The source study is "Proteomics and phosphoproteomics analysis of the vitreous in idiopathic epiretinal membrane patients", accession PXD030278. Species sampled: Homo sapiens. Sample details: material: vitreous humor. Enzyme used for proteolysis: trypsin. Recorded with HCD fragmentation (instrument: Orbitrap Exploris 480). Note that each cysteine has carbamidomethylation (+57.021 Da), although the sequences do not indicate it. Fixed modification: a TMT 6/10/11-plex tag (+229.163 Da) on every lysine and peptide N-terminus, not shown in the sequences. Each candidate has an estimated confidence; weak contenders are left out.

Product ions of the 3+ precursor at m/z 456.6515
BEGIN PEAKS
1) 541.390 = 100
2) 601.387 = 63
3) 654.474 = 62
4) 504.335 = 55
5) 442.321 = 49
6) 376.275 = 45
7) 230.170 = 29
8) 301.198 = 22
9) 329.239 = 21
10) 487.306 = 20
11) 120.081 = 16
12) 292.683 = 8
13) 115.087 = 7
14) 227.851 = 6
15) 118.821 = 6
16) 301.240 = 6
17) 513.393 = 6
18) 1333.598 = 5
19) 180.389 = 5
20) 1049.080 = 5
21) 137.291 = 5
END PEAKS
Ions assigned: 230.170 = intact tag | 292.683 = y3-NH3^2+ | 301.198 = y3^2+ | 301.240 = a1 | 329.239 = b1 | 376.275 = y1 | 442.321 = b2 | 487.306 = y2-NH3 | 504.335 = y2 | 513.393 = a3 | 541.390 = b3 | 601.387 = y3 | 654.474 = b4
ID: VIVLLPQK
ID confidence: 99%
Modified residues: only the fixed ones; Formula: C60[13C]8H120N12[15N]2O14; Intensity explained: 90%; Cleavages seen: 7 of 7; Taxon: Homo sapiens; Precursor neutral mass: 1366.933 Da; Residues the ladder does not order: none